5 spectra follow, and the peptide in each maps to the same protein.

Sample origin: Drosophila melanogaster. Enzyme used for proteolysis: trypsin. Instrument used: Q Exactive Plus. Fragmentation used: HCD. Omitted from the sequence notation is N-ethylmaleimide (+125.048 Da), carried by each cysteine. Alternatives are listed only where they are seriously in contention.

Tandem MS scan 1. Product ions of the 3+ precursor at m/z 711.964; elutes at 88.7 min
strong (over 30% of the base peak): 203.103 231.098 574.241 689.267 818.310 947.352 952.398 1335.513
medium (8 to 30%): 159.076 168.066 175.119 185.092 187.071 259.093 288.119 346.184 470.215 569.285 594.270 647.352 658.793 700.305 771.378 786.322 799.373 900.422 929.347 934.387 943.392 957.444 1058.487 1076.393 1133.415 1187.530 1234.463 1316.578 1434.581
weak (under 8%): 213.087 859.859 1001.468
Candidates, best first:
1. TEGQFHVTTGEEEDCGNR | very high
Ions assigned: y_1 175.119, y_3 346.184, y_4 574.241, y_5 689.267, y_6 818.310, y_7 947.352, y_8 1076.393, y_9 1133.415, y_10 1234.463, y_11 1335.513, y_12 1434.581, y_13 2+ 786.322, y_14 2+ 859.859, y_16 2+ 952.398, b_2 231.098, b_3 288.119, b_6 700.305, b_7 799.373, b_8 900.422, b_9 1001.468, b_10 1058.487, b_11 1187.530, b_11 2+ 594.270, b_12 1316.578, b_12 2+ 658.793, y_7-H2O 929.347, y_16-H2O 2+ 943.392, b_2-H2O 213.087, a_2 203.103, a_7 771.378, int TG 159.076, int EG 187.071, int EE 259.093, int GQFH 470.215

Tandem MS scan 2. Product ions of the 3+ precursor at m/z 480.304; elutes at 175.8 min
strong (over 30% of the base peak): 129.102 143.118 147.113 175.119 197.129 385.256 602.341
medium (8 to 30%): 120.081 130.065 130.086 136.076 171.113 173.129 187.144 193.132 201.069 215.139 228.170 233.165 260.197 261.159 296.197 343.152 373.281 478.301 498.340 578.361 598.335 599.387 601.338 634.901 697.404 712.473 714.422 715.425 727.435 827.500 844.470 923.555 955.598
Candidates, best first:
1. GLLTVKDITIPLR | very high
Ions assigned: y_1 175.119, y_3 385.256, y_3 2+ 193.132, y_4 498.340, y_5 599.387, y_6 712.473, y_7 827.500, y_8 955.598, y_8 2+ 478.301, y_10 2+ 578.361, y_11 2+ 634.901, b_2 171.113, b_7 727.435, b_9-H2O 923.555, a_2 143.118, int LT-CO 187.144, int LT-H2O 197.129, int LT 215.139, int VK 228.170

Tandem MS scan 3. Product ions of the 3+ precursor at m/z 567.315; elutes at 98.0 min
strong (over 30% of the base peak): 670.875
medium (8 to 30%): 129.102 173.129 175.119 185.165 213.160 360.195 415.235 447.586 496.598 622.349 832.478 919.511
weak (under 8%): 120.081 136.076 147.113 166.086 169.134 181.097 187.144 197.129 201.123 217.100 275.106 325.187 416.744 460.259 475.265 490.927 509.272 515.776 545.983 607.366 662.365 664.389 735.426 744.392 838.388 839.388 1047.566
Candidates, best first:
1. LVM[+15.9949]PPVQSPAGPHVVR | very high
Ions assigned: y_1 175.119, y_5 607.366, y_6 664.389, y_7 735.426, y_8 832.478, y_8 2+ 416.744, y_9 919.511, y_9 2+ 460.259, y_10 1047.566, y_12 2+ 622.349, y_13 2+ 670.875, y_13 3+ 447.586, y_14 2+ 744.392, y_14 3+ 496.598, b_2 213.160, b_3 360.195, y_10-NH3 2+ 515.776, y_13-NH3 2+ 662.365, a_2 185.165, p-CH4SO 3+ 545.983, int PV-CO 169.134, int PV 197.129, int PVQ 325.187, int PPVQS 509.272

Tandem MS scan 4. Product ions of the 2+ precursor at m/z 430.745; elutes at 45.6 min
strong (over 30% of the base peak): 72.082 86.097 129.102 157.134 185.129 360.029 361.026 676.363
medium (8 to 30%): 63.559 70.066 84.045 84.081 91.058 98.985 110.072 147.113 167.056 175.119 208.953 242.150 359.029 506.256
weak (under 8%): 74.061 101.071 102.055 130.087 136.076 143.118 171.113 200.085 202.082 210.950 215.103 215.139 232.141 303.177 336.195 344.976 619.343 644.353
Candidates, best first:
1. ALGISNASK | very high
Ions assigned: y_1 147.113, y_5 506.256, y_6 619.343, y_7 676.363, b_2 185.129, b_3 242.150, y_1-H2O 129.102, y_1-NH3 130.087, a_2 157.134, int LG-CO 143.118, int LG 171.113, int SN 202.082, imm. K-NH3 84.081, imm. L/I 86.097

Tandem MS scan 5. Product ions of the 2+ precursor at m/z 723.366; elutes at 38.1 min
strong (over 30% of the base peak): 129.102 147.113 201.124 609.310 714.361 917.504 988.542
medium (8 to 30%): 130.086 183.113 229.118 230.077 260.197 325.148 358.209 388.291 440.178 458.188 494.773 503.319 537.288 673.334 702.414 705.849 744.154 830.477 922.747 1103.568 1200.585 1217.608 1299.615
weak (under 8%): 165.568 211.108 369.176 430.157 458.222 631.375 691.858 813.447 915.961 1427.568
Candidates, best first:
1. EVNDASQAQDKIK | very high
Ions assigned: y_1 147.113, y_2 260.197, y_3 388.291, y_4 503.319, y_5 631.375, y_6 702.414, y_7 830.477, y_8 917.504, y_9 988.542, y_9 2+ 494.773, y_10 1103.568, y_11 1217.608, y_11 2+ 609.310, b_2 229.118, b_4 458.188, b_12 1299.615, y_1-H2O 129.102, y_1-NH3 130.086, y_7-NH3 813.447, y_11-NH3 1200.585, b_2-H2O 211.108, b_3-H2O 325.148, b_4-H2O 440.178, a_2 201.124, p-H2O 2+ 714.361, int ND 230.077

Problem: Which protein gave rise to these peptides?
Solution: Anillin (scra, Q9V4P1).

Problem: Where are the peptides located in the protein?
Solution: ALGISNASK (18-26), TEGQFHVTTGEEEDCGNR (177-194), EVNDASQAQDKIK (843-855), GLLTVKDITIPLR (930-942), LVMPPVQSPAGPHVVR (1043-1058).

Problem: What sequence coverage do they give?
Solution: 69 out of 1239 residues (6%).